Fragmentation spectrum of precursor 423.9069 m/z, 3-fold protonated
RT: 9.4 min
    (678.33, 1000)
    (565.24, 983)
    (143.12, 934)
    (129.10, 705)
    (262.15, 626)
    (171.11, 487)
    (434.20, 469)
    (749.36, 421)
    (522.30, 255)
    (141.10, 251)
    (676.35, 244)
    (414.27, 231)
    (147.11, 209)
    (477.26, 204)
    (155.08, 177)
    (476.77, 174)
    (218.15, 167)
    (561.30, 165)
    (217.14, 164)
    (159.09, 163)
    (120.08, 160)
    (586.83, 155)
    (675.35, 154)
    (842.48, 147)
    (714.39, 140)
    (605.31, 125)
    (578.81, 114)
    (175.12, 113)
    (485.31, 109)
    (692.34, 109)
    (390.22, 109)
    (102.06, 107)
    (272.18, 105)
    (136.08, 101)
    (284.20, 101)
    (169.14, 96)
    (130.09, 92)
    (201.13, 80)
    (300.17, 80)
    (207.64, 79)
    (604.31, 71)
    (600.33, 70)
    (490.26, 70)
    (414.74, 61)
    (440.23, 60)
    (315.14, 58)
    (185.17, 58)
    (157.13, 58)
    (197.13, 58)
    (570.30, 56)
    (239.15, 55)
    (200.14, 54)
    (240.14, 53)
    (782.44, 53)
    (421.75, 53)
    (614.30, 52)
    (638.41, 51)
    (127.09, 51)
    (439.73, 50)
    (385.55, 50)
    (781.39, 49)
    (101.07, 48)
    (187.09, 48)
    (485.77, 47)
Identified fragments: 147.11 y1 +K | 218.15 y2 +A | 414.27 y4 +PV | 207.64 y4 2+ | 485.31 y5 +A | 600.33 y6 +D | 714.39 y7 +N | 842.48 y8 +K | 421.75 y8 2+ | 485.77 y9 2+ +Q | 578.81 y10 2+ +W | 300.17 b2 +LW | 129.10 y1-H2O | 130.09 y1-NH3 | 200.14 y2-H2O | 201.13 y2-NH3 | 476.77 y9-H2O 2+ | 477.26 y9-NH3 2+ | 570.30 y10-NH3 2+ | 272.18 a2 | 101.07 immonium Q | 159.09 immonium W
Best hit: LWQKNDAPVAK
ID confidence: 99%
Formula: C58H92N16O16
Monoisotopic mass: 1268.6877 Da
Mass error: +8.8 ppm
Intensity explained: 27%
Bonds covered: 9 of 10
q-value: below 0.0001
From protein: Uncharacterized protein (DEACI_2526, A0A8S0XC10)
Residues whose order the peaks leave open: P8-V9
Likely co-fragmented peptide: AVIMGDSR, charge 2, m/z 424.72; its peaks: 171.11 b2 | 175.12 y1 | 262.15 y2 | 284.20 b3 | 434.20 y4 | 565.24 y5 | 678.33 y6

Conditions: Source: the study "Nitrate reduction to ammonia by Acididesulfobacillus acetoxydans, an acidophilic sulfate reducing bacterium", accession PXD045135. Organism(s): Acididesulfobacillus acetoxydans. Experimental condition: strain: DSM 29876; material: cells; medium: anoxic basal medium with glycerol and yeast extract; time: mid-exponential phase; treatment: sulfate as electron acceptor (20 mM sulfate). Proteins were cut into peptides with trypsin. Instrument and fragmentation method: Orbitrap Exploris 480, HCD.